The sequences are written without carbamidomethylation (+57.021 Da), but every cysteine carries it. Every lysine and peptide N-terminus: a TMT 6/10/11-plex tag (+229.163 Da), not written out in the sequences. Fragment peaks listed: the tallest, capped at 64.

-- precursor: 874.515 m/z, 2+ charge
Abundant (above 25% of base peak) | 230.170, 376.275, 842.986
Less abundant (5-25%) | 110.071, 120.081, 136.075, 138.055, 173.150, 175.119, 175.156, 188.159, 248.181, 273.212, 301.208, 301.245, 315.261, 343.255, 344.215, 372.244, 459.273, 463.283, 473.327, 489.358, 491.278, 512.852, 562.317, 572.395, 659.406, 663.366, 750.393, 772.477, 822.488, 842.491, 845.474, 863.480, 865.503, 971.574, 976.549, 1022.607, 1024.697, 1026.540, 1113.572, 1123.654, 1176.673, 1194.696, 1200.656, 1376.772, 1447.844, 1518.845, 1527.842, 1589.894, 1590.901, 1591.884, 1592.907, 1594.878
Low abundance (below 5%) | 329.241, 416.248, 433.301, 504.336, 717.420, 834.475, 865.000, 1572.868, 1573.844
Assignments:
m/z 136.075: imm. Y
m/z 175.119: y1
m/z 230.170: intact tag
m/z 273.212: a1
m/z 301.208: b1
m/z 372.244: b2
m/z 459.273: b3
m/z 659.406: b5
m/z 772.477: b6
m/z 865.503: parent-H2O++
m/z 971.574: b8
m/z 976.549: y8
m/z 1176.673: y10
m/z 1376.772: y12
m/z 1447.844: y13
Best candidate: AASISLAQYLINVR
Confidence: almost certain
Not ruled out: nothing close
Backbone bonds with an ion: 8 of 13 | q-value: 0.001 | From protein: Poly(rC)-binding protein 2 (PCBP2, Q15366) | Neutral mass: 1747.015 Da

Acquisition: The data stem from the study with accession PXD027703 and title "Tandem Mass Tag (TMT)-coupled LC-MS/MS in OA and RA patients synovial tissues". This sample is of Homo sapiens origin. The peptides come from proteins digested with trypsin. Which instrument and fragmentation? Q Exactive and HCD.